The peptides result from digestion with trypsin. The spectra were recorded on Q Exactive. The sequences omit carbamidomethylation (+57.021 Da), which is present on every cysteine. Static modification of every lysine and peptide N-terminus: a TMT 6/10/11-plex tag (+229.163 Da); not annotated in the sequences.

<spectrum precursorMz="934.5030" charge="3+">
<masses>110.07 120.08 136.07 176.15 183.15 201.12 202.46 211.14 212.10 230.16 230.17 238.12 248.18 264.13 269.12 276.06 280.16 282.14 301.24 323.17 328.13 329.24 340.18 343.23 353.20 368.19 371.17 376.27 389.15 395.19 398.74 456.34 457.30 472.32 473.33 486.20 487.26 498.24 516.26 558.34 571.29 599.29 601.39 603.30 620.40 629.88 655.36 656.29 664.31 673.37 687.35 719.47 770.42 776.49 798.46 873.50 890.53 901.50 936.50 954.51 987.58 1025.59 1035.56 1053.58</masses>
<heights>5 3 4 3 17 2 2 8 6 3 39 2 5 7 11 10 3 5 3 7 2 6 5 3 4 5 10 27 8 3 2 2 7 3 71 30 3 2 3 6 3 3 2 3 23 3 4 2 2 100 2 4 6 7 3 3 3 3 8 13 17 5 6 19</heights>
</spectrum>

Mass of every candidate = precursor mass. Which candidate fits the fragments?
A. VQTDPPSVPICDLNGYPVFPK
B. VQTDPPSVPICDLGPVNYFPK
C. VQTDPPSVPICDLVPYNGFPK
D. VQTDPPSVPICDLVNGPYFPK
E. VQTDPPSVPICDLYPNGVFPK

The answer is E, VQTDPPSVPICDLYPNGVFPK. Matched ions (b and y): 11 for A, 10 for B, 10 for C, 10 for D and 14 for E.

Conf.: confident
Marked peaks: 183.15 = internal PI-CO, 211.14 = internal PI, 212.10 = internal PN, 230.17 = cleaved tag, 264.13 = internal PPS-H2O, 269.12 = internal PNG, 276.06 = internal CD, 282.14 = internal PPS, 301.24 = a1, 329.24 = b1, 368.19 = internal PNGV, 371.17 = internal PIC, 376.27 = y1, 389.15 = internal ICD, 457.30 = b2, 473.33 = y2, 486.20 = internal PICD, 558.34 = b3, 599.29 = internal PICDL, 620.40 = y3, 655.36 = b4-H2O, 673.37 = b4, 719.47 = y4, 770.42 = b5, 776.49 = y5, 873.50 = y6-NH3, 890.53 = y6, 936.50 = b7-H2O, 954.51 = b7, 987.58 = y7, 1025.59 = a8, 1035.56 = b8-H2O, 1053.58 = b8